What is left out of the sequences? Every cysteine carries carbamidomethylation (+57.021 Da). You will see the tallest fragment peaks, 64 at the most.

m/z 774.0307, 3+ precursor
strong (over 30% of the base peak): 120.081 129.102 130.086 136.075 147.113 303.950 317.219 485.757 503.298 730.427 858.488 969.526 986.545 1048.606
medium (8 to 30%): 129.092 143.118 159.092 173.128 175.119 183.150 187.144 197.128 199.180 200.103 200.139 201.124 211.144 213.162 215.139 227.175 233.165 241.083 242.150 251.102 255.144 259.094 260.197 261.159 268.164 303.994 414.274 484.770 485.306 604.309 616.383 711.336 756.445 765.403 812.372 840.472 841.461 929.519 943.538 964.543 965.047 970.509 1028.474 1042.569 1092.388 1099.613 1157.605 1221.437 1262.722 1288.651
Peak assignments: [(129.102, "y1-H2O"), (130.086, "y1-NH3"), (147.113, "y1"), (159.092, "immonium W"), (200.103, "b3"), (260.197, "y2"), (317.219, "y3"), (503.298, "y4"), (616.383, "y5"), (730.427, "y6"), (841.461, "y7-NH3"), (858.488, "y7"), (969.526, "y8-NH3"), (986.545, "y8"), (1092.388, "b10"), (1099.613, "y9"), (1221.437, "b11")]
Possible peptides:
* AAGMNMEEEEELQQNLWGLK (0.99)
Intensity explained: 41% | Bond coverage: 11 of 19 | Protein match: Translation initiation factor eIF2B subunit epsilon (EIF2B5, Q13144) | Residues: 499-518 | Species: Homo sapiens | Residues whose order the peaks leave open: A1-G3, M4-E10

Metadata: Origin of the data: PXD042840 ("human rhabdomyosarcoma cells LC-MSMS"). Organism of origin: Homo sapiens. Sample details: strain: RD cell line; EV-A71 strain H; material: cells; medium: DMEM with 2% FBS; treatment: EV-A71 infection + Pien Tze Huang; dose: 20 µg/mL Pien Tze Huang; MOI 0.01; time: 24 h. Proteins were proteolysed with trypsin. Run on Q Exactive HF, fragmented with HCD.